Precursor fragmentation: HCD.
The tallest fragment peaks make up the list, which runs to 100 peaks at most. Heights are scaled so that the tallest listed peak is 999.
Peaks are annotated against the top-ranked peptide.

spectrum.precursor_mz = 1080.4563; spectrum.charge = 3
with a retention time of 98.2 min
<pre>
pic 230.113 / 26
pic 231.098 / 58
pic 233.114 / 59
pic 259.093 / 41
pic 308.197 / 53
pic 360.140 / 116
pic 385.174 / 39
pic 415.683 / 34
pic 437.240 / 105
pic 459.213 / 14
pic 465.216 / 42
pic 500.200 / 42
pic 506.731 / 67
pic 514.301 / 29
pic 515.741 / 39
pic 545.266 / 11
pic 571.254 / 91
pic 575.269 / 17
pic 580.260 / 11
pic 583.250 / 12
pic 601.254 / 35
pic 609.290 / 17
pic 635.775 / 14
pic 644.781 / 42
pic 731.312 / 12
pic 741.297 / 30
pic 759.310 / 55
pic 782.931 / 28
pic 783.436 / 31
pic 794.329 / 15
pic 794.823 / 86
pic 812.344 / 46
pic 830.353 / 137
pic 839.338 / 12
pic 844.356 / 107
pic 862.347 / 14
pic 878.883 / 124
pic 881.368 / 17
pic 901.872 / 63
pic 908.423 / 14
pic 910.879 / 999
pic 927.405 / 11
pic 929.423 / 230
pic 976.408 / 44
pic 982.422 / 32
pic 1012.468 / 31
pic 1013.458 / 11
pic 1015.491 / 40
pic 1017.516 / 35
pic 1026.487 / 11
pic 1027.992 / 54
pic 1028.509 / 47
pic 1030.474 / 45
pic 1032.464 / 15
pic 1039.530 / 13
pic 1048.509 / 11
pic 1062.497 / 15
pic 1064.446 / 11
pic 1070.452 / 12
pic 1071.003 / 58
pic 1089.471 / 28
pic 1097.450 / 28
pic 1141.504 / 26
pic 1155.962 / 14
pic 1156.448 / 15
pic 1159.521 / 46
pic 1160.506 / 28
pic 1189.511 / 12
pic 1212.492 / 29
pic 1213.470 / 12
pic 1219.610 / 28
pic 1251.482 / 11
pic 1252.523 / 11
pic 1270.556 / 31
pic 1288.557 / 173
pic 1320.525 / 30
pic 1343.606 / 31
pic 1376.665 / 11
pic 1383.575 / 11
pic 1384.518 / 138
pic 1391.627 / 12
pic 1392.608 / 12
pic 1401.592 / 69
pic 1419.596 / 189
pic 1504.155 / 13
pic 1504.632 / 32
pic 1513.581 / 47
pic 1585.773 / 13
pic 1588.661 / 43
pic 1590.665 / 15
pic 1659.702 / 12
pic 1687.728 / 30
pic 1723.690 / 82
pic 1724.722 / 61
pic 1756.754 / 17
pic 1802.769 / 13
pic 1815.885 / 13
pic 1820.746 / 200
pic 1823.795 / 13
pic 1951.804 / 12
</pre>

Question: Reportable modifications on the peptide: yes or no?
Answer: Yes, this peptide has oxidation on M26.

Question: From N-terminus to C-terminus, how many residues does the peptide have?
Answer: The peptide has 30 residues.

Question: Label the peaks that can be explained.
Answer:
y2	233.114
y6	794.329
y7	881.368
y8	982.422
y9	1097.450
y10	1212.492
y12	1384.518
y13	1513.581
y15	1723.690
y15++	862.347
y16	1820.746
y16++	910.879
y17	1951.804
y17++	976.408
y20++	1155.962
b4	385.174
b5	500.200
b6	601.254
b8	759.310
b9	830.353
b10	929.423
b11	1030.474
b12	1159.521
b13	1288.557
b14	1419.596
y12-CH4SO	1320.525
y15-CH4SO	1659.702
y16-CH4SO	1756.754
y16-H2O	1802.769
y16-CH4SO++	878.883
y16-H2O++	901.872
b8-H2O	741.297
b9-H2O	812.344
b11-H2O	1012.468
b12-H2O	1141.504
b13-H2O	1270.556
b14-H2O	1401.592
int(SAA)	230.113
int(TE)	231.098
int(EE)	259.093
int(PPL)	308.197
int(TEE)	360.140
int(PPLE)	437.240
int(VTEE)	459.213
int(PPLEGD)	609.290

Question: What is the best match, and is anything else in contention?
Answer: PTADDTSAAVTEEMPPLEGDDDTSRM(ox)EEVD (confidence 0.99)

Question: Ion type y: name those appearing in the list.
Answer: y2, y6, y7, y8, y9, y10, y12, y13, y15, y16, y17 and y20.

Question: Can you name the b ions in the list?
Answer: b4, b5, b6, b8, b9, b10, b11, b12, b13 and b14.

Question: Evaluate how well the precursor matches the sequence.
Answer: The computed m/z is 1080.4503; the error is therefore +5.6 ppm.